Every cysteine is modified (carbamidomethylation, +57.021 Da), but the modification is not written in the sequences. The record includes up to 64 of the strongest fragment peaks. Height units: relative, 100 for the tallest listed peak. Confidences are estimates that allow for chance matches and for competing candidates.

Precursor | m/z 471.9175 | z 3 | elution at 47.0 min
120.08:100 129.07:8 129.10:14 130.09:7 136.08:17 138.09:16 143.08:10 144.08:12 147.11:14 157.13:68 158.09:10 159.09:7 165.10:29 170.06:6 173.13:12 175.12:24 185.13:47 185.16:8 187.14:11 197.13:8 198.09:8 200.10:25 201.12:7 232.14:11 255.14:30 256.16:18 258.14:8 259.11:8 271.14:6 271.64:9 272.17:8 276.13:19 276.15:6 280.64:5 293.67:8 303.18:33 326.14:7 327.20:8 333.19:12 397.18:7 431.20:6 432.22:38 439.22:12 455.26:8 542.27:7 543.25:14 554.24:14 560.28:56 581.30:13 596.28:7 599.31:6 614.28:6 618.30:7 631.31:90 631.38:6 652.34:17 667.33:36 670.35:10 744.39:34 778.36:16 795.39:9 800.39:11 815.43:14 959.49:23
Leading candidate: ALAAGAGSALAQEAGR
Assignment confidence: 99%
Calculated mass: 1412.7372 Da
Mass error: -4.6 ppm
Bond coverage: 12 of 15
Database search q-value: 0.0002
Neutral mass: 1412.731 Da
Peaks accounted for: y_6+ = 631.31, a_2+ = 157.13, y_5+ = 560.28, b_2+ = 185.13, y_4+ = 432.22, y_7+ = 744.39, y_3+ = 303.18, internal-AQ = 200.10, y_1+ = 175.12, y_10+ = 959.49, b_3+ = 256.16, b_9-H2O+ = 652.34, y_5-NH3+ = 543.25, y_8+ = 815.43, b_8-H2O+ = 581.30, y_2+ = 232.14, b_9+ = 670.35, y_1-NH3+ = 158.09, internal-AA = 143.08, y_5-H2O++ = 271.64, internal-AG = 129.07, b_6+ = 455.26, b_4+ = 327.20, y_5-H2O+ = 542.27, y_6-NH3+ = 614.28, internal-AAGA = 271.14, b_8+ = 599.31, y_5++ = 280.64

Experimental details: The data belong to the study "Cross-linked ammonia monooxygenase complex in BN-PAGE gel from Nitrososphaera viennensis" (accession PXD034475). The biological source of the sample is Nitrososphaera viennensis EN76. Sample conditions: strain: EN76; material: membrane protein complex (ammonia monooxygenase band); treatment: DSSO cross-linking; medium: freshwater medium with ammonium chloride and pyruvate, continuous culture; extract: DDM membrane extract, BN-PAGE band 7. Digested with trypsin. Precursors were fragmented using HCD; instrument: Q Exactive HF.